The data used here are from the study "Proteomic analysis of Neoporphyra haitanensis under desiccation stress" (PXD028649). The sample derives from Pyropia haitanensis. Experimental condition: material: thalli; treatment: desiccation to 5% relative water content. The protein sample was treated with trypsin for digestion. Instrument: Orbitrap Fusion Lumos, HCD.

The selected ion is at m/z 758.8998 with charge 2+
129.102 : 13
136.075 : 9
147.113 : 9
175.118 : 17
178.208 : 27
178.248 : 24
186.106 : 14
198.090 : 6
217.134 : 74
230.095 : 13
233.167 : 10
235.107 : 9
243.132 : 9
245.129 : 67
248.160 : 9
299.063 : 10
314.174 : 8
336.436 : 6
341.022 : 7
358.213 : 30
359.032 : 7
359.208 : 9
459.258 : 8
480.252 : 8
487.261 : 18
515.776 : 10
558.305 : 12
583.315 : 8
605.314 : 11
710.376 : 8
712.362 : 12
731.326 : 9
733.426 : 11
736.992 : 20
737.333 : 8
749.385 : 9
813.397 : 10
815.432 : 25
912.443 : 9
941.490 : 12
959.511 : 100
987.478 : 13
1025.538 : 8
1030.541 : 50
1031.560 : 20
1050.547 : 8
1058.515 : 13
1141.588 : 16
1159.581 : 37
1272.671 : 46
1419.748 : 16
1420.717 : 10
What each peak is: y1-H2O = 129.10 | y1 = 147.11 | a2 = 217.13 | internal-LE = 243.13 | b2 = 245.13 | y2 = 248.16 | internal-LEA = 314.17 | b3 = 358.21 | a4 = 459.26 | y8 2+ = 480.25 | b4 = 487.26 | y9 2+ = 515.78 | y5 = 605.31 | y12 2+ = 710.38 | y8-H2O = 941.49 | y8 = 959.51 | y9 = 1030.54 | y10-H2O = 1141.59 | y10 = 1159.58 | y11 = 1272.67 | y12 = 1419.75
Best candidate: PFLEAPEKLDETK [0.99]
Chemical formula: C69H109N15O23
Monoisotopic mass: 1515.7821 Da
Intensity explained: 60%
Cleavages seen: 8 of 12
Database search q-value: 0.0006
Source protein: Uncharacterized protein (I4F81_002723, A0ACC3BQ75)
Location: 41-53
Cleavage: one end was not made by the enzyme
Residues the ladder does not order: P6-K8, L9-E11